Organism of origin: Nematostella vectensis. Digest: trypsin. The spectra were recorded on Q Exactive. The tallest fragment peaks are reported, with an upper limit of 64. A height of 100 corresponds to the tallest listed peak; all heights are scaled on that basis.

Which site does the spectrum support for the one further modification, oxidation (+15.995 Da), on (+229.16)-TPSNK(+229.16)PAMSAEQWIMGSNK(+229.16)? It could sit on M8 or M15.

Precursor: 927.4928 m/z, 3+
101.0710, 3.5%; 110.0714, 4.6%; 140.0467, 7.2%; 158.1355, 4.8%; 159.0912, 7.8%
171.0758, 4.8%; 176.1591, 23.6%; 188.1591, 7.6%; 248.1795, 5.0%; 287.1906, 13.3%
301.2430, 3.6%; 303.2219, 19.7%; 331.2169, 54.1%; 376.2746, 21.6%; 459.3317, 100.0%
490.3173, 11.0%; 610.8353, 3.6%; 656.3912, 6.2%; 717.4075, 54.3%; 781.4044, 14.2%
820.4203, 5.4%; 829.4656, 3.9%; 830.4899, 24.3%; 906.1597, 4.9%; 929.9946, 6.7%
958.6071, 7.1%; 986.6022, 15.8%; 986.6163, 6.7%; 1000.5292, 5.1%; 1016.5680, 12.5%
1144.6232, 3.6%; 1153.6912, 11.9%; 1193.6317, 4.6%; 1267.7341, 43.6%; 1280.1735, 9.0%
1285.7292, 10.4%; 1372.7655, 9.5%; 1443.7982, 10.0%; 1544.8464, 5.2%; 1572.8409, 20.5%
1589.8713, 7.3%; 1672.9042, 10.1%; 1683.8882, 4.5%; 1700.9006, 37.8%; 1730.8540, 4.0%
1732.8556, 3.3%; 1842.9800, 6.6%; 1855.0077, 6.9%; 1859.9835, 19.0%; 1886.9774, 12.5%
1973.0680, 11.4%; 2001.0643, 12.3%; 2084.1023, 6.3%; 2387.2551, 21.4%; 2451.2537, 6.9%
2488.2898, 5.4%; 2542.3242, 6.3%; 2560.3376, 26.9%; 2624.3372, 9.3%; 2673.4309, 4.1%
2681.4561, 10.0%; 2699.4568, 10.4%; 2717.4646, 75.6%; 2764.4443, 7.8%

Agreement with y5 at 781.4044, b11 at 1572.8409 and b12 at 1700.9006 is found for M15 but not for M8. So it is M15: (+229.16)-TPSNK(+229.16)PAMSAEQWIM(+15.99)GSNK(+229.16).

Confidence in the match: secure, 99%
Labelled peaks: y5-CH4SO 717.4075 | b1 331.2169 | b12 1700.9006 | y6-CH4SO 830.4899 | y1 376.2746 | b11 1572.8409 | a1 303.2219 | b5 986.6022 | y5 781.4044 | b13 1886.9774 | y7-CH4SO 1016.5680 | y2 490.3173 | b8 1285.7292 | a12 1672.9042 | b10 1443.7982 | b9 1372.7655 | W immonium 159.0912 | a5 958.6071 | internal PSNK(+229.16) 656.3912 | a11 1544.8464 | b14^2 1000.5292 | precursor-CH4SO^3 906.1597 | y8-CH4SO 1144.6232 | Q immonium 101.0710